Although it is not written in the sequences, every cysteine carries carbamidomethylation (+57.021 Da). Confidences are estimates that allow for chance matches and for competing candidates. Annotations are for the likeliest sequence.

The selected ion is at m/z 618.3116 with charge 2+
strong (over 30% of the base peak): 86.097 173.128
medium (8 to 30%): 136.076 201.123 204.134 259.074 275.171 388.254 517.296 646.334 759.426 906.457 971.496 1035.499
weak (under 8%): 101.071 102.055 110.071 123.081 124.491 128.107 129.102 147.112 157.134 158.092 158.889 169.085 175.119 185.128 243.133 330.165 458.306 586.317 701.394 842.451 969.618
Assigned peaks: y1 +K (147.112); y2 +G (204.134); y3 +A (275.171); y4 +L (388.254); y5 +E (517.296); y6 +E (646.334); y7 +L (759.426); y8 +M[Oxidation] (906.457); y9 +E (1035.499); b2 +SI (201.123); b3 +E (330.165); y1-H2O (129.102); y9-CH4SO (971.496); a2 (173.128); int. LA-CO (157.134); int. LA (185.128); int. IE (243.133); L/I immonium (86.097); E immonium (102.055)
Likeliest peptide: SIEM[Oxidation]LEELAGK [0.99]
Modifications: oxidation on M4; Chemical formula: C52H90N12O20S; Calculated monoisotopic mass: 1234.6115 Da; Share of listed intensity explained: 79%; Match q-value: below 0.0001; Protein: Heat shock protein 90C (HSP90C, Q66T67); Location: 471-481; Neutral mass: 1234.609 Da

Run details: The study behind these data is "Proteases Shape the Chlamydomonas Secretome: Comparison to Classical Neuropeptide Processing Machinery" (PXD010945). Species sampled: Chlamydomonas reinhardtii. Sample details: material: soluble secretome of mating gametes; extract: SDS-PAGE gel slice, tryptic digest. Proteins were subjected to digestion with trypsin. Note that the instrument was Orbitrap Fusion.